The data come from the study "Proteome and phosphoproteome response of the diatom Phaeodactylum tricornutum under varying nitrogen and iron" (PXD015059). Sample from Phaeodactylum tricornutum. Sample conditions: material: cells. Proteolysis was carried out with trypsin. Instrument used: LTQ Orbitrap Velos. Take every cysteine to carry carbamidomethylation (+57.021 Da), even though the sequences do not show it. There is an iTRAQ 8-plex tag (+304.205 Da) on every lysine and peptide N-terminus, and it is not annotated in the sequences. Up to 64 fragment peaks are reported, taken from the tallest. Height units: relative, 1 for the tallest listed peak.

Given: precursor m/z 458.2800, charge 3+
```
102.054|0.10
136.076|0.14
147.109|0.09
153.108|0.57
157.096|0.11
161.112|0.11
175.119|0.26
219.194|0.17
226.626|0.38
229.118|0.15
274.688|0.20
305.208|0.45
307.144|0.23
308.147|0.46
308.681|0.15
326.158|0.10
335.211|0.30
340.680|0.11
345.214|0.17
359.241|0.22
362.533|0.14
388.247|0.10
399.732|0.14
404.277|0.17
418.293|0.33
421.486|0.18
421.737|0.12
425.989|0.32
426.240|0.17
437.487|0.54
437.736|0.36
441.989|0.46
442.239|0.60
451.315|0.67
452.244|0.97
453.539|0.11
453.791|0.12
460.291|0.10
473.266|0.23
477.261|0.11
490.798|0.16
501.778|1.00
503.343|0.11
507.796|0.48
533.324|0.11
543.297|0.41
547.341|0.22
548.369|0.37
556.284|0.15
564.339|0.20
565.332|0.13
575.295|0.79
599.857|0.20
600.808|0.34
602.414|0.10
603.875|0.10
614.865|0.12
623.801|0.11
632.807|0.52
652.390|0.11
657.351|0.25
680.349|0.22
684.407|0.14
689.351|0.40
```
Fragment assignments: 102.05 imm. E | 175.12 y1 | 345.21 b3++ | 359.24 y3 | 404.28 b1 | 507.80 b6++ | 564.34 b7++ | 599.86 b8++ | 684.41 y6
Top candidate: VREPLDLAR (strong, 90%)
Mods: only the fixed ones; Matched intensity: 11%; Backbone bonds with an ion: 5 of 8; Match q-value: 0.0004; Protein's organism: Phaeodactylum tricornutum; Precursor neutral mass: 1371.818 Da; Order not shown by the fragments: R2-E3, P4-D6